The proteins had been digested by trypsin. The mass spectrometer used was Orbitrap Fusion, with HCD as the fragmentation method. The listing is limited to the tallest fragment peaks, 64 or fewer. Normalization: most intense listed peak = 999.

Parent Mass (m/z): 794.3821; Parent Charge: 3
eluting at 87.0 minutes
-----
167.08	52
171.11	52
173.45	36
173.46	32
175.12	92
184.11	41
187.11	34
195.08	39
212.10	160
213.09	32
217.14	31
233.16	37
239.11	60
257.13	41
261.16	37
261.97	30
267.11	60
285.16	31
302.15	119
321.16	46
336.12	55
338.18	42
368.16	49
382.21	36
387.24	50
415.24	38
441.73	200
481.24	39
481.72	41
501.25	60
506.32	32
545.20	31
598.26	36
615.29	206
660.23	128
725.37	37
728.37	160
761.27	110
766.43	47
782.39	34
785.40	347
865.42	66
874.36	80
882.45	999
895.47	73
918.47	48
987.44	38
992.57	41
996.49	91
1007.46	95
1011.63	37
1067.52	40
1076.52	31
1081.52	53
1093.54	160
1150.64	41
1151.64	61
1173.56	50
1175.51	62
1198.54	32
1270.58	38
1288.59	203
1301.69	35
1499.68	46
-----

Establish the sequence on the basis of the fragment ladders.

The precursor is at m/z 794.3821, its charge is 3+, and its neutral mass is 2380.124 Da.

y-ion series, C-terminus onward, starting at 19.018 (water plus a proton):
y1 175.12: +156.10 = R
y2 338.18: +163.06 = Y
y3 501.25: +163.07 = Y
y4 615.29: +114.04 = N
y5 728.37: +113.08 = L/I
y6 785.40: +57.03 = G
y7 882.45: +97.05 = P
y8 996.49: +114.04 = N
y9 1093.54: +97.05 = P
Last y ion to whole peptide (MH+): 1287.59 = residues not identified by this step

b ions read from the N-terminal end; the starting point is a proton (1.007):
b2 171.11: +170.10 = possibly A + V, or G + L/I (order not shown)
b3 302.15: +131.04 = M
b4 415.24: +113.09 = L/I
b 766.43: +351.19 = residues not identified by this step
b 895.47: +129.04 = E
b 1173.56: +278.09 = possibly D + Y, or F + M, or M + M(+15.99) (order not shown)
b 1288.59: +115.03 = D
b 1499.68: +211.09 = possibly N + P (order not shown)

These steps get as far as [170.10]ML[351.19]E[278.09]DPNPGLNYYR, leaving the gaps open. Leu and Ile weigh the same, so both are written L.

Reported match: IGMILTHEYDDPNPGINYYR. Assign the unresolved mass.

IG weighs 170.106, for the gap of 170.10.
LTH weighs 351.191, for the gap of 351.19.
YD weighs 278.090, for the gap of 278.09.
The peptide's calculated mass is 2380.116 Da.

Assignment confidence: 99%
What each peak is: y1 = 175.12, y2 = 338.18, y3 = 501.25, y4 = 615.29, y5 = 728.37, y6 = 785.40, y7 = 882.45, y7^2 = 441.73, y8 = 996.49, y9 = 1093.54, b2 = 171.11, b3 = 302.15, b4 = 415.24, b7 = 766.43, b8 = 895.47, b10 = 1173.56, b11 = 1288.59, b13 = 1499.68, y2-NH3 = 321.16, y4-NH3 = 598.26, y7-NH3 = 865.42, y9-NH3 = 1076.52, b11-H2O = 1270.58, a4 = 387.24, int(PN-CO) = 184.11, int(PN) = 212.10, int(DP) = 213.09, int(TH) = 239.11, int(HE) = 267.11, int(GIN) = 285.16, int(THE) = 368.16, int(NPGI) = 382.21, int(LTHE) = 481.24, int(HEYD) = 545.20